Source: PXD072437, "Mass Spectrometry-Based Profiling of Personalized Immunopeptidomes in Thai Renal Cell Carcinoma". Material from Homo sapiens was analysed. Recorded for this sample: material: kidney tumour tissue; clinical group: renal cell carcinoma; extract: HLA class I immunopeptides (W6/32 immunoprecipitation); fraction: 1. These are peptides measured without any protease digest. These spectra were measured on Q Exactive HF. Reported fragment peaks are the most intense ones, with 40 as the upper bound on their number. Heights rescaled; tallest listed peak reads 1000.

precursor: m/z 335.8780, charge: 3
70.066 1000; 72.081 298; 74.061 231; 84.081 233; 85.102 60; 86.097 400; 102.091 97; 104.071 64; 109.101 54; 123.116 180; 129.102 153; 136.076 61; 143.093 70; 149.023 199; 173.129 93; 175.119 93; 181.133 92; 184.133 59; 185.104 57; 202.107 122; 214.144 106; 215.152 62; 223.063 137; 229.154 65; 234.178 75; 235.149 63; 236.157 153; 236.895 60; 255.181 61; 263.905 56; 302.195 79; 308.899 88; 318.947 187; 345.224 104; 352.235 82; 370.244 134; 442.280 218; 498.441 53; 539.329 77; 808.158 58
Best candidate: KLQPPPLGR
Confidence: 99%
Next best: none
Modifications: none
Chemical formula: C46H80N14O11
Mass error: -0.9 ppm
Matched intensity: 42%
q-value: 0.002
Species: Homo sapiens
Residues whose order the peaks leave open: K1-Q3, L7-G8
Annotated peaks:
ion	m/z
immonium P	70.066
immonium L/I	86.097
immonium K-17	84.081
y4	442.280
b3	370.244
y3	345.224
y1	175.119
b3-18	352.235
y5	539.329